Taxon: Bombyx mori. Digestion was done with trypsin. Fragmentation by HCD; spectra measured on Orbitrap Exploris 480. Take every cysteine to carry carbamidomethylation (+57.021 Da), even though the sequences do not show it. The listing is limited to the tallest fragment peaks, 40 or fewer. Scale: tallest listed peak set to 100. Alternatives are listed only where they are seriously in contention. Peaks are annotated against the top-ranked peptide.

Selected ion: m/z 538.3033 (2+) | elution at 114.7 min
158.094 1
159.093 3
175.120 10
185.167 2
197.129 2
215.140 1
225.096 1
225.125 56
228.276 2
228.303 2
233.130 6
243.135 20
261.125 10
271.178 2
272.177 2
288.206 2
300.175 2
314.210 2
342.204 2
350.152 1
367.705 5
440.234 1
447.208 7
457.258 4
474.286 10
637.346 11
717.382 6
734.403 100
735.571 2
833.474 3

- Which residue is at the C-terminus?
  The residue is arginine (R).

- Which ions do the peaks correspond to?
  158.094 y1-NH3 | 159.093 immonium W | 175.120 y1 | 197.129 internal-VP | 215.140 a2 | 225.125 b2-H2O | 233.130 internal-PY-CO | 243.135 b2 | 261.125 internal-PY | 271.178 y2-NH3 | 272.177 internal-WL-CO | 288.206 y2 | 300.175 internal-WL | 314.210 a3 | 342.204 b3 | 350.152 internal-YW | 367.705 y5++ | 447.208 internal-PYW | 457.258 y3-NH3 | 474.286 y3 | 637.346 y4 | 717.382 y5-NH3 | 734.403 y5 | 833.474 y6

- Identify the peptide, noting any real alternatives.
  1. (+42.01)-SLVPYWLR: 0.99